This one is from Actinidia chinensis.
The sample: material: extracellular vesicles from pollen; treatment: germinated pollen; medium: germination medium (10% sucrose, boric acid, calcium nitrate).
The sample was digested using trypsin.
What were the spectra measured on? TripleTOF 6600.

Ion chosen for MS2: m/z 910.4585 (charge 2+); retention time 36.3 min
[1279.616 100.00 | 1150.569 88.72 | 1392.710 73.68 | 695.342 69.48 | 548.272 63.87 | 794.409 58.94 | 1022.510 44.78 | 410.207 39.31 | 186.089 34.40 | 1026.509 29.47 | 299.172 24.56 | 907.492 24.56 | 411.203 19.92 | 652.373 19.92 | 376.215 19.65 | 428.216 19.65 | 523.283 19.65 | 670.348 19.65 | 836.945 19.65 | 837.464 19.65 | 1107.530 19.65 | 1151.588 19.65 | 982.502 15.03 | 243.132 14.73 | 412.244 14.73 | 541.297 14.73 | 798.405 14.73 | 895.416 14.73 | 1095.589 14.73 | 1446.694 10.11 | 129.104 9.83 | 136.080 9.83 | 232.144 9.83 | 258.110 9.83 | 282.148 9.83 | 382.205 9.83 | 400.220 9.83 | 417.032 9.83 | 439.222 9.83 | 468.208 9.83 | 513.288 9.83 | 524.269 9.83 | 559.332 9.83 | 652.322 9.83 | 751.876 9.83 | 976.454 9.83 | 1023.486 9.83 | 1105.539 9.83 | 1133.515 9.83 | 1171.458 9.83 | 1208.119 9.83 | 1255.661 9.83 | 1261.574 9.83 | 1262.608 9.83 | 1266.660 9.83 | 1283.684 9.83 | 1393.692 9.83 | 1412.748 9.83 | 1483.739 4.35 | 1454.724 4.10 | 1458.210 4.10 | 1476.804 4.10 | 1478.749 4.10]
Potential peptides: {"ELGQLEQDIVFGDAGTK": 0.99}
PTMs: none
Elemental formula: C79H126N20O29
Mass error: +1.4 ppm
Cleavages seen: 10 of 16
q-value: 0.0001
Species: Actinidia chinensis
Measured neutral mass: 1818.902 Da
Order taken from the database: E1-L2, G3-Q4, G12-D13, A14-K17
Ions assigned:
- 1279.616: y12
- 1150.569: y11
- 1392.710: y13
- 695.342: y7
- 548.272: y6
- 794.409: y8
- 1022.510: y10
- 410.207: b4-H2O
- 186.089: GQ internal
- 1026.509: b9
- 299.172: LGQ internal
- 907.492: y9
- 376.215: y4
- 428.216: b4
- 523.283: b5-H2O
- 670.348: b6
- 836.945: y16-H2O(2+)
- 243.132: b2
- 541.297: b5
- 798.405: b7
- 895.416: b8-H2O
- 129.104: y1-H2O
- 258.110: EQ internal
- 282.148: b3-H2O
- 400.220: a4
- 524.269: b5-NH3
- 652.322: b6-H2O
- 751.876: y14-H2O(2+)
- 1262.608: y12-NH3